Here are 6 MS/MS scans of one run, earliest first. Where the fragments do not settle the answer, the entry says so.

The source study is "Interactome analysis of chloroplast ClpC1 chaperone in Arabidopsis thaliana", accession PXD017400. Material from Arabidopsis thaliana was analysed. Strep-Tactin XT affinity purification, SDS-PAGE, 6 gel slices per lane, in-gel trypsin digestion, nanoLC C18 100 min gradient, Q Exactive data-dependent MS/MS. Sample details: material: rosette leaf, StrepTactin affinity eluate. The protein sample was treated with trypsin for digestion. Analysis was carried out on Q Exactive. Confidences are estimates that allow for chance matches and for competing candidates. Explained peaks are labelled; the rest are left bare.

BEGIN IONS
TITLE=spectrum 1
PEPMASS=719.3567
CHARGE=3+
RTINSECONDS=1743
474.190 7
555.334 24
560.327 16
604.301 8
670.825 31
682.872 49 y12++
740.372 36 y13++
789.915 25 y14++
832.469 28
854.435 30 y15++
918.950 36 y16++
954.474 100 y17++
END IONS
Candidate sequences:
1. TFAEEVN[+0.9840]AAFRDSAEKELK: strong
Modifications: deamidation on N7; Chemical formula: C94H146N24O34; Observed mass: 2155.048 Da

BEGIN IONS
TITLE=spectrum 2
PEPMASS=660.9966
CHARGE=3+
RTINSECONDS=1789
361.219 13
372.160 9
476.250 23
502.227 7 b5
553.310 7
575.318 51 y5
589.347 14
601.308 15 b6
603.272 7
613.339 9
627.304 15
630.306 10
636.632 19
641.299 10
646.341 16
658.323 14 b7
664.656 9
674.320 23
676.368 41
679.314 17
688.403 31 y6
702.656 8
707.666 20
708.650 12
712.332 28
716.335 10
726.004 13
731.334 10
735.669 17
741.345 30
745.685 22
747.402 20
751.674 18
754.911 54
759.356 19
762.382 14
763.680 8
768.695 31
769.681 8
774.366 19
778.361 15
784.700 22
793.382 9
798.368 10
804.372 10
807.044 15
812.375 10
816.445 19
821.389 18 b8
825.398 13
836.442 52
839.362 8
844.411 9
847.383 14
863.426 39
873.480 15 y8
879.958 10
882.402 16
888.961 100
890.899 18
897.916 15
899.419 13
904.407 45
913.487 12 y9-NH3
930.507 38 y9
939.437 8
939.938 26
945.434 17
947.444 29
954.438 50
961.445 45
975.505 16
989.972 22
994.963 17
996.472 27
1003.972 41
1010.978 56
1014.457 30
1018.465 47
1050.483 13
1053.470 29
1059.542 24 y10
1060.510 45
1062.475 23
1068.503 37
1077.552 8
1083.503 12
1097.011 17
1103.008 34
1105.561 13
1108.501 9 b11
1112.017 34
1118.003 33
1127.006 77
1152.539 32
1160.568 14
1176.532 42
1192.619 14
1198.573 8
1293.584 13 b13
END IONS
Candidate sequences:
1. SPPGYVGYTEGGQLTEAVR: strong
Modifications: none; Chemical formula: C87H133N23O30; Observed mass: 1979.968 Da

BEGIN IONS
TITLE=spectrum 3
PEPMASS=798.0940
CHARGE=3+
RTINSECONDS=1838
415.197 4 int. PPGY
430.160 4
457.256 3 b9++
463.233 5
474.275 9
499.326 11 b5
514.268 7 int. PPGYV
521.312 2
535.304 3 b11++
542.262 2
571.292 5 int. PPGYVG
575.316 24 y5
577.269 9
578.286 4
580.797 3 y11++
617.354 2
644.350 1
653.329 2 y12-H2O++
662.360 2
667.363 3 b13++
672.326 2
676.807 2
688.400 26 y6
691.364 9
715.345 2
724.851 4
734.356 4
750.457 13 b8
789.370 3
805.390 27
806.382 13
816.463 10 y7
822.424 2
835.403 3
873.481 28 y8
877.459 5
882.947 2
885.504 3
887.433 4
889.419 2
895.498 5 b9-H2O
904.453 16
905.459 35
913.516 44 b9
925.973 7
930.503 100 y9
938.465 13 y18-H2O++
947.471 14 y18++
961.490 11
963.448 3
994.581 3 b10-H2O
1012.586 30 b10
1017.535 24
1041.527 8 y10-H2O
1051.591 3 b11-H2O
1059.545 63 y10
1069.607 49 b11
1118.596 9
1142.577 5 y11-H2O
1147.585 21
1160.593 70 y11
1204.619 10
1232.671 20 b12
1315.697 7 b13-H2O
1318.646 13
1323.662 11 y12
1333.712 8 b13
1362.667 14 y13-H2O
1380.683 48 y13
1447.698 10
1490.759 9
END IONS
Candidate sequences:
1. KLIGSPPGYVGYTEGGQLTEAVR: very strong
Modifications: none; Chemical formula: C107H170N28O34; Observed mass: 2391.260 Da

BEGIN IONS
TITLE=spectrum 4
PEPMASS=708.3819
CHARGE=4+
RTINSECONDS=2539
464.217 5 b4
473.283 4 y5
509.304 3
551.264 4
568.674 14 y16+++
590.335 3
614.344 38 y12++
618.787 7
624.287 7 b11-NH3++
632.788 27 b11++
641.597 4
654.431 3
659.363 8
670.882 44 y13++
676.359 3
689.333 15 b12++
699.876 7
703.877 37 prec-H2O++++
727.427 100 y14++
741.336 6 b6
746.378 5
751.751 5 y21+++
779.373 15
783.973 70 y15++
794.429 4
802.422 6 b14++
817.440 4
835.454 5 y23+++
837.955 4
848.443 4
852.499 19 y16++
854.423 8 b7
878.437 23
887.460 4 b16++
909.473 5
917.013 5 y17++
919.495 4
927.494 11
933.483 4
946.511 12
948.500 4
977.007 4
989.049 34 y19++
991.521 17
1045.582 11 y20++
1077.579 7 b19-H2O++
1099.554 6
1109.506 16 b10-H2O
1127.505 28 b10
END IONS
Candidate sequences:
1. [+27.9949]-QLGHNYIGSEHLLLGLLREGEGVAAR: moderate
Observed mass: 2829.498 Da

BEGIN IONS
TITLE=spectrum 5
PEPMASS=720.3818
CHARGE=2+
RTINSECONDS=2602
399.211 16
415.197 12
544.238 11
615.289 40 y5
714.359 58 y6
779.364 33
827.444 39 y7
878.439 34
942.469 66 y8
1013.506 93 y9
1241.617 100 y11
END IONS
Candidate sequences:
1. VVDLADIVAN[-17.0265]NWK: very weak
2. VVDLADIVANN[-17.0265]WK: very weak
Localization is not certain.
Observed mass: 1438.749 Da

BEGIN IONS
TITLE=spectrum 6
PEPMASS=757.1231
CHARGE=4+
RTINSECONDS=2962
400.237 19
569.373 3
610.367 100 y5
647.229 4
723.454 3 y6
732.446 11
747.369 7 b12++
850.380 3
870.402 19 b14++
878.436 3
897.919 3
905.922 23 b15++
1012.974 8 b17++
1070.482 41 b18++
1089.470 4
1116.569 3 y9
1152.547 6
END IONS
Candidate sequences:
1. GDNKW[+31.9898]VDKIYELMDAVDDYIPIPQR: very weak
Observed mass: 3024.463 Da